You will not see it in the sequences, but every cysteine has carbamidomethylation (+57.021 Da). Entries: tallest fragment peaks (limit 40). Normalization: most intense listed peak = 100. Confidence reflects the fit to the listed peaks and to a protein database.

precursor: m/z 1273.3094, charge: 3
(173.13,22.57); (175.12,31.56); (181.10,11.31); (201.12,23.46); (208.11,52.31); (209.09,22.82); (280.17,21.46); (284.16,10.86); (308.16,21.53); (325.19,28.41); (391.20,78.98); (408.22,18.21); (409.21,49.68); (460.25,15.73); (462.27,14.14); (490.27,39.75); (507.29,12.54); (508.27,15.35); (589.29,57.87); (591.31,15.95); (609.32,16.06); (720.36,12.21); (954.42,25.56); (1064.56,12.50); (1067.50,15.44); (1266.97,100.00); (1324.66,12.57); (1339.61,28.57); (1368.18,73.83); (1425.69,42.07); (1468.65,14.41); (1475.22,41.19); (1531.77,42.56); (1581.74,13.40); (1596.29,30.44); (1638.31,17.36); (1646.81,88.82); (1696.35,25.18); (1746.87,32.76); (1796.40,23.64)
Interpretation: QPVTVTELVDSGILRPSTVNELESGQISYDEVGER selected as M+1
Est. probability: 90%
Runners-up: none
Mods: none | Formula: C163H266N44O61 | Monoisotopic mass: 3815.9065 Da | Share of listed intensity explained: 84% | Protein match: Desmoplakin (DSP, P15924) | Precursor neutral mass: 3816.906 Da (M+1 peak) | Residues the ladder does not order: Q1-P2, G12-E21, S24-Q26, S28-D30, G33-E34
Fragment annotation: 173.13 (internal-VT-CO), 175.12 (y1), 181.10 (y3^2), 201.12 (internal-VT), 208.11 (b2-H2O), 209.09 (b2-NH3), 308.16 (b3-NH3), 325.19 (b3), 408.22 (b4-H2O), 409.21 (b4-NH3), 460.25 (y4), 507.29 (b5-H2O), 508.27 (b5-NH3), 589.29 (y5), 609.32 (b6-NH3), 954.42 (y8), 1064.56 (b10-H2O), 1067.50 (y9), 1266.97 (parent-H2O^3), 1324.66 (y24^2), 1339.61 (y12), 1368.18 (y25^2), 1425.69 (y26^2), 1468.65 (y13), 1475.22 (y27^2), 1531.77 (y28^2), 1581.74 (y14), 1596.29 (y29^2), 1638.31 (y30-NH3^2), 1646.81 (y30^2), 1696.35 (y31^2), 1746.87 (y32^2), 1796.40 (y33^2)

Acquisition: The biological material was derived from Homo sapiens. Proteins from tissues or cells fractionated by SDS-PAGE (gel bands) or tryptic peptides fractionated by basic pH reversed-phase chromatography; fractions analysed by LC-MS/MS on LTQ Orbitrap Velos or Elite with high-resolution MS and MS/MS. Experimental condition: clinical group: histologically normal; time: fetal; material: heart; extract: SDS-PAGE gel protein fractionation; method: gel fractionation, LTQ Orbitrap Velos; fraction: 06. enzyme=trypsin. Ions fragmented via HCD.